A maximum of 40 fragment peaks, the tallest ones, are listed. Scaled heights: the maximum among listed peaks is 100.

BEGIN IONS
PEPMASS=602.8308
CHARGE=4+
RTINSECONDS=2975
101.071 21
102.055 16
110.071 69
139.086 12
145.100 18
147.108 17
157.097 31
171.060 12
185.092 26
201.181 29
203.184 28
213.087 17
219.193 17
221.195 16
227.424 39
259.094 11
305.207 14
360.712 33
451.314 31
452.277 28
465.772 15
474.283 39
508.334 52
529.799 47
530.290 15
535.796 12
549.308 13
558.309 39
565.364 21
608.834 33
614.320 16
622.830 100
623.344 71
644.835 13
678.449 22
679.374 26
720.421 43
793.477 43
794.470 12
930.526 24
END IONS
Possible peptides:
  [iTRAQ8plex]-FLLDHQGELFPSPDGK[iTRAQ8plex] - very high, 99%
Modified residues: an iTRAQ 8-plex tag on the N-terminus and an iTRAQ 8-plex tag on K16
Monoisotopic mass: 2407.2997 Da
Explained intensity: 64%
Order not fixed by the main ion series: F10-S12, P13-D14
Peaks accounted for: 622.830 [b8 2+]; 110.071 [Imm-H]; 508.334 [y2]; 529.799 [b6 2+]; 720.421 [y4]; 793.477 [b4]; 558.309 [b7 2+]; 360.712 [y4 2+]; 157.097 [internal PS-CO]; 451.314 [y1]; 452.277 [b1]; 185.092 [internal PS]; 679.374 [b9 2+]; 930.526 [b5]; 678.449 [b3]; 101.071 [Imm-Q]; 565.364 [b2]; 213.087 [internal PD]; 614.320 [b8-NH3 2+]; 102.055 [Imm-E]; 465.772 [b5 2+]; 549.308 [b7-H2O 2+]

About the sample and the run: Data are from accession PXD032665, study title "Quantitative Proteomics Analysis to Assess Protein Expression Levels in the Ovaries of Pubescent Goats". Sample from Capra hircus. The digesting enzyme was trypsin. Which instrument? Q Exactive HF.